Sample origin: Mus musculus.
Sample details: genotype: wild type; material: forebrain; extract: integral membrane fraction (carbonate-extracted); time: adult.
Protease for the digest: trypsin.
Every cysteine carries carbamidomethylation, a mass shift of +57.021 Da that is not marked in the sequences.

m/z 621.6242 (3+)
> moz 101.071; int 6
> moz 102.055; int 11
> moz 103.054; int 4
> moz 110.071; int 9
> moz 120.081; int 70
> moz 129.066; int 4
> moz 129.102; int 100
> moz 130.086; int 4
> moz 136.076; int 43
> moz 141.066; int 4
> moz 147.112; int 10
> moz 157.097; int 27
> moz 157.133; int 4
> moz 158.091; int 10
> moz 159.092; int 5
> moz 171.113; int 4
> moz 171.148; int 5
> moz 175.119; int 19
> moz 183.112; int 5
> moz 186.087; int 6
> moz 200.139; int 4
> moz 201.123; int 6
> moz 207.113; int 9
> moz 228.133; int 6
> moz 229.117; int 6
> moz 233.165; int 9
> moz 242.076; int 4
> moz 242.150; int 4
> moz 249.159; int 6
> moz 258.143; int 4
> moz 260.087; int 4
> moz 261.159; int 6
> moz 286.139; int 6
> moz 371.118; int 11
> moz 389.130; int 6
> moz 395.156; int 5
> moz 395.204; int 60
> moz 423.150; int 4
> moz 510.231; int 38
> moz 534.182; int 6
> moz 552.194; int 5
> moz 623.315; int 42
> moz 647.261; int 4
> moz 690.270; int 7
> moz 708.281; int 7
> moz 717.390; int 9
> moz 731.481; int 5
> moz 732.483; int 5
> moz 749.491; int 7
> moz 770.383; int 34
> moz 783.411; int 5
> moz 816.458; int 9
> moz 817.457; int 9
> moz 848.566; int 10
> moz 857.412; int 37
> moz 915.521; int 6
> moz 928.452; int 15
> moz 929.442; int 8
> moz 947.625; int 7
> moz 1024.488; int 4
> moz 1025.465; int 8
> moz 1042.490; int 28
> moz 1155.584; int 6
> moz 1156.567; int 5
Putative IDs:
- GVEGSDYINASFIDGYR (low, 50%)
- GVEGSDYINASFLDGYR (low, 50%)
Neutral mass: 1861.851 Da
Matched peaks for the first candidate: 129.102: a2, 120.081: immonium F, 395.204: y3, 136.076: immonium Y, 623.315: y5, 510.231: y4, 857.412: y7, 770.383: y6, 1042.490: y9, 157.097: b2, 175.119: y1, 928.452: y8, 102.055: immonium E, 158.091: y1-NH3, 233.165: int(FI-CO), 1025.465: y9-NH3, 708.281: b7, 690.270: b7-H2O, 186.087: int(NA), 228.133: int(IN), 286.139: b3, 389.130: int(EGSD), 261.159: int(FI), 1155.584: y10, 201.123: int(VE-CO), 229.117: int(VE), 1024.488: y9-H2O, 260.087: int(GSD), 242.076: int(GSD-H2O), 423.150: int(GSDY), 258.143: a3, 200.139: int(IN-CO)